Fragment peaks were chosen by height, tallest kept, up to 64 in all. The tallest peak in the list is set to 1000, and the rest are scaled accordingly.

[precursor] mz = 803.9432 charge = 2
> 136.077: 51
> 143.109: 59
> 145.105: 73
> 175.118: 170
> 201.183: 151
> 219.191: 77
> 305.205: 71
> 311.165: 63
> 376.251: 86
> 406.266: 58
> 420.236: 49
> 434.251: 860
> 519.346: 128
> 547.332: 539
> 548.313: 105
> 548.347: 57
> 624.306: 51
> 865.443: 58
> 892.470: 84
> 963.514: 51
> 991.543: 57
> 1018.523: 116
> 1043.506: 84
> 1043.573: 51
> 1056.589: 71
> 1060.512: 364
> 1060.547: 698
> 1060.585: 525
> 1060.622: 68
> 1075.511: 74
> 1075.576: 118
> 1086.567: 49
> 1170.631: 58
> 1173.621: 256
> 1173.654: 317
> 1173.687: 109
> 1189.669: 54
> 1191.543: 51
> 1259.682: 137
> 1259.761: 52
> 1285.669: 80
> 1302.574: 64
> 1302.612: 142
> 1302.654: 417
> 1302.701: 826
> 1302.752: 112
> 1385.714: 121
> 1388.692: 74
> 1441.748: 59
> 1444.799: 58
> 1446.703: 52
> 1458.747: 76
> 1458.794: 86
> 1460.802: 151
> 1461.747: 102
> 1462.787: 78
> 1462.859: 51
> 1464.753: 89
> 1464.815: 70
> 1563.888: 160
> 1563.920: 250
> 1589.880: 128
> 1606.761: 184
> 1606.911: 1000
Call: [iTRAQ8plex]-ELPVNAQNYVR (99%)
Bonds covered: 5 of 10
Protein: Adenylosuccinate synthetase isozyme 2 (ADSS2, A0ABI7WL55)
Position in protein: 420-430
Measured neutral mass: 1605.872 Da
Order not fixed by the main ion series: P3-Q7, Y9-V10
Matched peaks: 434.25 [b1+] | 1060.55 [y9+] | 547.33 [b2+] | 1173.62 [y10+] | 175.12 [y1+] | 519.35 [a2+] | 1043.51 [y9-NH3+] | 1056.59 [b7+] | 1170.63 [b8+] | 406.27 [a1+] | 136.08 [immonium Y] | 624.31 [int(PVNAQN)]

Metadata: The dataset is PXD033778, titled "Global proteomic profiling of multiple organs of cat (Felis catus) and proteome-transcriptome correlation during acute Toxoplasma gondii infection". The sample was prepared from Felis catus. Sample details: time: 7 days post-infection. Cleaved with trypsin. The instrument in this experiment was TripleTOF 5600.